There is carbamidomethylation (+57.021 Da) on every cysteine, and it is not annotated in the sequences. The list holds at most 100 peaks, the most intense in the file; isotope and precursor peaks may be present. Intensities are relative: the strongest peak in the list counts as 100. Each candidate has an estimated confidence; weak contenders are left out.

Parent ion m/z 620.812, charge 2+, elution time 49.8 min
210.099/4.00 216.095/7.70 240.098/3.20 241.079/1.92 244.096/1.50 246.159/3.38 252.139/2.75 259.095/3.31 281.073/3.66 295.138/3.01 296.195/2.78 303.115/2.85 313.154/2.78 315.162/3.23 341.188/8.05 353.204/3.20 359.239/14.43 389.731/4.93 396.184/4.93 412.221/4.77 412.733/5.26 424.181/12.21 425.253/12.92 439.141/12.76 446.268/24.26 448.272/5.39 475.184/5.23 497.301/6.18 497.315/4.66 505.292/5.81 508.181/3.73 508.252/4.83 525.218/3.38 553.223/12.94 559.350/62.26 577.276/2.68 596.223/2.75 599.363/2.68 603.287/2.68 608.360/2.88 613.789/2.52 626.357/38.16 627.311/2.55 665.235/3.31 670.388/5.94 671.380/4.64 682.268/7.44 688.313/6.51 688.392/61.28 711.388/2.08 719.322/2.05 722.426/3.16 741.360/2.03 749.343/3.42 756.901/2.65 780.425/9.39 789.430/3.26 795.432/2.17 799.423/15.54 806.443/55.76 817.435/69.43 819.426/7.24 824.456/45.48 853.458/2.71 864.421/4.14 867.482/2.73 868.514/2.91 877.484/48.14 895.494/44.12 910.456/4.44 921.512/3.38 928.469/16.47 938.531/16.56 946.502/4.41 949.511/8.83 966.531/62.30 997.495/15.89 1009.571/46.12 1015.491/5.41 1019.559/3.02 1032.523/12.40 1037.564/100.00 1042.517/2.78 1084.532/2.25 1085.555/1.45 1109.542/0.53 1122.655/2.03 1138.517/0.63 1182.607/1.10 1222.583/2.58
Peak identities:
246.159: y2
359.239: y3
446.268: y4
559.350: y5
688.392: y6
817.435: y7
1032.523: y9
424.181: b4
553.223: b5
682.268: b6
670.388: y6-18
671.380: y6-17
799.423: y7-18
928.469: y8-17
1015.491: y9-17
508.252: y9-17^2+
665.235: b6-17
396.184: a4
Best match: [Gln->pyro-Glu]-QPSQEELSIAR (0.99)
Theoretical neutral mass: 1239.6095 Da
Explained intensity: 32%
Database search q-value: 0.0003
Neutral mass: 1239.609 Da
Stretches of unproven order: Q1-P2, S3-Q4, A10-R11

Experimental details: Species of origin: Escherichia coli. Tryptic digest of Escherichia coli proteins was fractionated by strong cation exchange (SCX) StageTips and measured on a trapped ion mobility instrument. The data serve to test a model that predicts peptide collision cross section (CCS) values. The sample: run type: fraction series; extract: tryptic digest, SCX StageTip fractionation; fraction: SCX fraction 1. Digestion enzyme: trypsin. The instrument used was timsTOF Pro.